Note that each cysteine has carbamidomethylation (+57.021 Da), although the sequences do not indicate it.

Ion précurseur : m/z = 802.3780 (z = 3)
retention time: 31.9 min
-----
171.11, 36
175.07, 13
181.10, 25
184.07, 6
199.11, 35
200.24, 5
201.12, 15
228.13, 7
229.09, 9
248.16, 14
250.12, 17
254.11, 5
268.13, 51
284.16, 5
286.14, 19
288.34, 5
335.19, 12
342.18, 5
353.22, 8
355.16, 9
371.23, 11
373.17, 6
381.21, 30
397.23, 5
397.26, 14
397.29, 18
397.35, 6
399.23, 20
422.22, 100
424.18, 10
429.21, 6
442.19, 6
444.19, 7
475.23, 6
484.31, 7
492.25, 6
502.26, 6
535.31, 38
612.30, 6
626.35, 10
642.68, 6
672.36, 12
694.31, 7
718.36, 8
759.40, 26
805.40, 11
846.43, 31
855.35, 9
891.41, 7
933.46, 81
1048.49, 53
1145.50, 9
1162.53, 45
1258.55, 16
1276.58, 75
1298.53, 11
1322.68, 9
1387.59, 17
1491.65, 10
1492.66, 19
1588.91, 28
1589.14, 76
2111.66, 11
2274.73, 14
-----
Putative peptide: SSPTSILNNSQNNDSSSHISSTK
Posterior probability: 0.99
Elemental formula: C95H157N31O42
Monoisotopic mass: 2404.1102 Da
Error: +0.8 ppm
Explained intensity: 65%
Cleavages seen: 13 of 22
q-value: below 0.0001
Organism: Schistosoma mansoni
Order taken from the database: P3-T4, S5-Q11, T22-K23
Peak annotations:
- 422.22: y4+
- 933.46: y9+
- 1276.58: y12+
- 1048.49: y10+
- 268.13: int. SPT-H2O
- 1162.53: y11+
- 535.31: y5+
- 171.11: int. PT-CO
- 199.11: int. PT
- 846.43: y8+
- 759.40: y7+
- 181.10: int. PT-H2O
- 399.23: int. PTSI
- 286.14: int. SPT
- 201.12: int. SI
- 248.16: y2+
- 175.07: b2+
- 672.36: y6+
- 335.19: y3+
- 626.35: int. PTSILN
- 355.16: b4-H2O+
- 229.09: int. NN
- 1145.50: y11-NH3+
- 228.13: int. LN
- 694.31: y13-NH3++
- 444.19: int. NNSQ
- 373.17: b4+
- 442.19: b5-H2O+
- 429.21: int. LNNS
- 254.11: b3-H2O+
- 342.18: int. LNN

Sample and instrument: Species of origin: Schistosoma mansoni. Experimental condition: material: esophageal fragment; time: adult, 45 days after mouse infection. Enzyme used for proteolysis: trypsin.